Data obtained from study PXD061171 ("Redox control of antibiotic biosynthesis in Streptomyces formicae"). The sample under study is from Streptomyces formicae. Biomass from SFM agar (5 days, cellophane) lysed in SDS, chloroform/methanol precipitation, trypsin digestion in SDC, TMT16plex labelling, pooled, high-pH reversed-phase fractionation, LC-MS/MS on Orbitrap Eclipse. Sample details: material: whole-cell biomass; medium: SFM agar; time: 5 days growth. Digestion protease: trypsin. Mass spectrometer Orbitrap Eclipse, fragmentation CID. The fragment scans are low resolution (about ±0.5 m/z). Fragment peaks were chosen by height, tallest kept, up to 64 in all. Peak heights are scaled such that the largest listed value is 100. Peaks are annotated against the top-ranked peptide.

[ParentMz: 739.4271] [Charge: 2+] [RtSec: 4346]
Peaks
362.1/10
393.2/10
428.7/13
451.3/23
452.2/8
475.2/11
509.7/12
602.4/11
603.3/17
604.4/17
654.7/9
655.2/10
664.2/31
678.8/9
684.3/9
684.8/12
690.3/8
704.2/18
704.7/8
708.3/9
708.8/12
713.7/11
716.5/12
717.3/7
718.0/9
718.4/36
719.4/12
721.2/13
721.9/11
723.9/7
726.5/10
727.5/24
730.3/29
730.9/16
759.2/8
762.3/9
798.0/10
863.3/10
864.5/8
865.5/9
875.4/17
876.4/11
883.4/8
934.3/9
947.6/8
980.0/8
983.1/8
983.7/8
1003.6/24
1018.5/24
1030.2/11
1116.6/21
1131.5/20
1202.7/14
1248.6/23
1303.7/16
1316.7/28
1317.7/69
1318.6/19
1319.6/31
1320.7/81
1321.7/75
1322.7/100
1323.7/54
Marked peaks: y6 602.4 | y7 762.3 | y8 875.4 | y9 1003.6 | y10 1116.6 | b1 362.1 | b2 475.2 | b3 603.3 | b4 716.5 | b6 947.6 | b7 1018.5 | b8 1131.5 | b9 1202.7 | b10 1303.7 | precursor-H2O++ 730.3 | b4 isotope 717.3
Sequences that fit:
1. [TMTpro]-GLQLC[Carbamidomethyl]AALATR (0.99)
PTMs: a TMTpro tag on the N-terminus and carbamidomethylation on C5; Chemical formula: C57[13C]7H113N17[15N]2O18S; Mass error: -0.7 ppm; Matched intensity: 21%; Cleavages seen: 10 of 10; Organism: Streptomyces formicae; Observed mass: 1476.840 Da; Order taken from the database: none